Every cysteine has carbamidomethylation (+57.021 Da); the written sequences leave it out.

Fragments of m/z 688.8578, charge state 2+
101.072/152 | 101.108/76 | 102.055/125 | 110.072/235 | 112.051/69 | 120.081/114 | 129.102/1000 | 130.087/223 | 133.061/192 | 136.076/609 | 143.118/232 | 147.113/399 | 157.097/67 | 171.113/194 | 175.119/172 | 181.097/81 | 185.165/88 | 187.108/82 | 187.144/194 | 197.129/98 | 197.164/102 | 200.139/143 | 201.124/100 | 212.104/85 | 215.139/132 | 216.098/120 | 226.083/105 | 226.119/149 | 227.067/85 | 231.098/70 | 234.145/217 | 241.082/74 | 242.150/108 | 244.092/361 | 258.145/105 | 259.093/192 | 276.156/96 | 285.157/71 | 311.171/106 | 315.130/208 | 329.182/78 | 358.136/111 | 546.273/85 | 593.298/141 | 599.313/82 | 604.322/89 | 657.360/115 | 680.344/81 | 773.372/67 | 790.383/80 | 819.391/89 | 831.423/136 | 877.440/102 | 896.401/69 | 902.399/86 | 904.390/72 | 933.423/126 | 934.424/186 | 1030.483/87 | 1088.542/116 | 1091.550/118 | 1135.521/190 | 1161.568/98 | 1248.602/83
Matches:
* KLEESWEQLSK | 99%
PTMs: none
Elemental formula: C61H97N15O21
Calculated mass: 1375.6983 Da
Precursor error: +2.0 ppm
Matched intensity: 30%
Bond coverage: 7 of 10
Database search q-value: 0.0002
Species: Caenorhabditis elegans
Measured neutral mass: 1375.701 Da
Stretches of unproven order: S5-W6, E7-Q8
Labelled peaks:
101.072/152 <Q immonium> | 101.108/76 <a1> | 102.055/125 <E immonium> | 110.072/235 <unknown> | 112.051/69 <unknown> | 120.081/114 <unknown> | 129.102/1000 <y1-H2O> | 130.087/223 <y1-NH3> | 133.061/192 <unknown> | 136.076/609 <unknown> | 143.118/232 <unknown> | 147.113/399 <y1> | 157.097/67 <unknown> | 171.113/194 <unknown> | 175.119/172 <unknown> | 181.097/81 <unknown> | 185.165/88 <unknown> | 187.108/82 <unknown> | 187.144/194 <unknown> | 197.129/98 <unknown> | 197.164/102 <unknown> | 200.139/143 <unknown> | 201.124/100 <unknown> | 212.104/85 <unknown> | 215.139/132 <unknown> | 216.098/120 <unknown> | 226.083/105 <unknown> | 226.119/149 <unknown> | 227.067/85 <unknown> | 231.098/70 <unknown> | 234.145/217 <y2> | 241.082/74 <unknown> | 242.150/108 <unknown> | 244.092/361 <unknown> | 258.145/105 <unknown> | 259.093/192 <unknown> | 276.156/96 <unknown> | 285.157/71 <unknown> | 311.171/106 <unknown> | 315.130/208 <unknown> | 329.182/78 <unknown> | 358.136/111 <unknown> | 546.273/85 <unknown> | 593.298/141 <unknown> | 599.313/82 <unknown> | 604.322/89 <y5> | 657.360/115 <unknown> | 680.344/81 <parent-NH3++> | 773.372/67 <b6> | 790.383/80 <unknown> | 819.391/89 <unknown> | 831.423/136 <unknown> | 877.440/102 <y7> | 896.401/69 <unknown> | 902.399/86 <unknown> | 904.390/72 <unknown> | 933.423/126 <unknown> | 934.424/186 <unknown> | 1030.483/87 <b8> | 1088.542/116 <unknown> | 1091.550/118 <unknown> | 1135.521/190 <y9> | 1161.568/98 <unknown> | 1248.602/83 <y10>

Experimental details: The study's record names Caenorhabditis elegans and Homo sapiens. The peptides come from proteins digested with trypsin. Instrument = Q Exactive HF; fragmentation = HCD.